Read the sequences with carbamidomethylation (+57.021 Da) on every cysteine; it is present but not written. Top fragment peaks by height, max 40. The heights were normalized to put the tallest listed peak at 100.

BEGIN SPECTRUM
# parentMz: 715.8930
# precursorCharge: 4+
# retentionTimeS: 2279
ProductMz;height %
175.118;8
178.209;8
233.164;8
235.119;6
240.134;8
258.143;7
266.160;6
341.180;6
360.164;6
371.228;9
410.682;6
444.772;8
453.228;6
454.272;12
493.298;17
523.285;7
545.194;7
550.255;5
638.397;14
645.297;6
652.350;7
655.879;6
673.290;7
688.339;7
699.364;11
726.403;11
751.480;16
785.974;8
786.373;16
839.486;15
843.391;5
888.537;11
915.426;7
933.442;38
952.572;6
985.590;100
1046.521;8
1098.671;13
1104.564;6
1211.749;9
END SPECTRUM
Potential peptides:
- KHEYDLFIGTSTGSLLIPHLALGHIK (confidence 0.90)
PTMs: none
Precursor error: -7.6 ppm
Protein: Patatin (Fjoh_2927, A5FFS8)
Residues: 28-53
Neutral mass: 2859.543 Da
Stretches of unproven order: K1-H2, E3-D5, G9-L15, A21-L22, G23-K26
Ion assignments: 235.119: internal PH, 240.134: internal GSL-H2O, 258.143: internal GSL, 266.160: b2, 371.228: internal GSLL, 444.772: y8²⁺, 454.272: y4, 493.298: y9²⁺, 545.194: internal HEYD, 638.397: y6, 645.297: a5, 673.290: b5, 751.480: y7, 786.373: b6, 888.537: y8, 915.426: b7-H2O, 933.442: b7, 985.590: y9, 1046.521: b8, 1098.671: y10, 1211.749: y11

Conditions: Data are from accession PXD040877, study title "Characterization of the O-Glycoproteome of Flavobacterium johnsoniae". The sample was sourced from Flavobacterium johnsoniae UW101. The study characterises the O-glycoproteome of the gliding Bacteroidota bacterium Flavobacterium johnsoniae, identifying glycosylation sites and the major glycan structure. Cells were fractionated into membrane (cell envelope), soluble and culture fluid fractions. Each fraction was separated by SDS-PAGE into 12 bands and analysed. Sample conditions: strain: UW101; material: soluble fraction; extract: SDS-PAGE gel bands, trypsin digest. The digesting enzyme was trypsin. These spectra were measured on Orbitrap Fusion Lumos.